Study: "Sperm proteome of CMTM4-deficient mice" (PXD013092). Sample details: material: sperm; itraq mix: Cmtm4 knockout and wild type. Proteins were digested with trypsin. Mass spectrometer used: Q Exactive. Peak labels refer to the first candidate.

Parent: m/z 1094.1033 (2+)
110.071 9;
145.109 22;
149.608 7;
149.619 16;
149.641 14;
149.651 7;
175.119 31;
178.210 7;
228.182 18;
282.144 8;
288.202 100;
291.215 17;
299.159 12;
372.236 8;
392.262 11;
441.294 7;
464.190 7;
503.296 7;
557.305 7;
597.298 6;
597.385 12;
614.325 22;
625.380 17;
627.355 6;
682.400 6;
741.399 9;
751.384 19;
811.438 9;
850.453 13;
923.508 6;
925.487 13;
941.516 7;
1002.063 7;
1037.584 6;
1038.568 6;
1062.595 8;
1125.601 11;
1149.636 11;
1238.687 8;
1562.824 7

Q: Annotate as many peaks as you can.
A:
y1+ 175.119
y2+ 288.202
y5+ 557.305
y6+ 614.325
y7+ 751.384
y8+ 850.453
y10+ 1062.595
y11+ 1149.636
y15+ 1562.824
y18++ 1002.063
y19++ 1037.584
b3+ 282.144
b5+ 625.380
b6+ 682.400
b7+ 811.438
b8+ 925.487
b9+ 1038.568
b10+ 1125.601
b11+ 1238.687
y6-NH3+ 597.298
a5+ 597.385
internal PAK[+144.1021] 441.294
internal PAK[+144.1021]GE 627.355
internal PAK[+144.1021]GEN 741.399
immonium H 110.071
whole tag 145.109

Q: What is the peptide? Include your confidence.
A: [+42.0106]-AAPAK[+144.1021]GENLSLVVHGPGDIR (prob. 99%)

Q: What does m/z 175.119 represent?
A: Assignment for m/z 175.119: y1+, i.e. the last residue (R), charge 1+.

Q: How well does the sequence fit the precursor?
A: -0.4 ppm, based on a calculated m/z of 1094.1038.

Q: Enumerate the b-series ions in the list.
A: b3, b5, b6, b7, b8, b9, b10 and b11.

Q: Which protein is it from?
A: Sorbitol dehydrogenase (Sord, Q64442), residues 2 to 21 (shared; other genes: 1).